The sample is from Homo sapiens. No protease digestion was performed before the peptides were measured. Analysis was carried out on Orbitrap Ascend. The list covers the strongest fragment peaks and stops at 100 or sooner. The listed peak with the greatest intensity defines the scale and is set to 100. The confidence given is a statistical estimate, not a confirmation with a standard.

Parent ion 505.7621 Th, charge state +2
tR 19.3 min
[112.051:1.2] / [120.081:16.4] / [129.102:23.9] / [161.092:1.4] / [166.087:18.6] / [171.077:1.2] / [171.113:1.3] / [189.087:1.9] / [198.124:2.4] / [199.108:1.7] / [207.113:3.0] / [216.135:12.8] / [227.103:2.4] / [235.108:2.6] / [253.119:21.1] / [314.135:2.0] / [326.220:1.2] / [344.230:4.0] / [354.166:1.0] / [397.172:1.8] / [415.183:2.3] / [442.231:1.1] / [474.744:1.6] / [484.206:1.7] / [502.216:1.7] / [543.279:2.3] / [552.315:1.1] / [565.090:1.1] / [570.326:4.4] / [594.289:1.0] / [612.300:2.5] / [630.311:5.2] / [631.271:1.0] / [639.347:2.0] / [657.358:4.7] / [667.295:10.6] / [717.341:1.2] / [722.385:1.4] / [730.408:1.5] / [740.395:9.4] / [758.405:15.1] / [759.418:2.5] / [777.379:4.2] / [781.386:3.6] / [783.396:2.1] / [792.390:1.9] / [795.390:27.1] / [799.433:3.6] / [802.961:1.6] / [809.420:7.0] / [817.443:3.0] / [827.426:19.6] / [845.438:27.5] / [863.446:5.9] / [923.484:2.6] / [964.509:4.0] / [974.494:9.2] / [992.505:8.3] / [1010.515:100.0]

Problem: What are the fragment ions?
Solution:
- 166.087: y1 +F
- 253.119: y2 +S
- 354.166: y3 +T
- 667.295: y6 +PES
- 795.390: y7 +K
- 923.484: y8 +K
- 216.135: b2 +SK
- 344.230: b3 +K
- 570.326: b5 +PE
- 657.358: b6 +S
- 758.405: b7 +T
- 845.438: b8 +S
- 235.108: y2-H2O
- 777.379: y7-H2O
- 198.124: b2-H2O
- 199.108: b2-NH3
- 326.220: b3-H2O
- 552.315: b5-H2O
- 639.347: b6-H2O
- 740.395: b7-H2O
- 827.426: b8-H2O
- 730.408: a7
- 817.443: a8
- 1010.515: p
- 161.092: internal ST-CO
- 171.077: internal ST-H2O
- 189.087: internal ST
- 227.103: internal PE
- 314.135: internal PES
- 415.183: internal PEST
- 442.231: internal KPES
- 502.216: internal PESTS
- 120.081: immonium F

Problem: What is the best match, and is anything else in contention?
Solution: SKKPESTSF
P(correct): 99%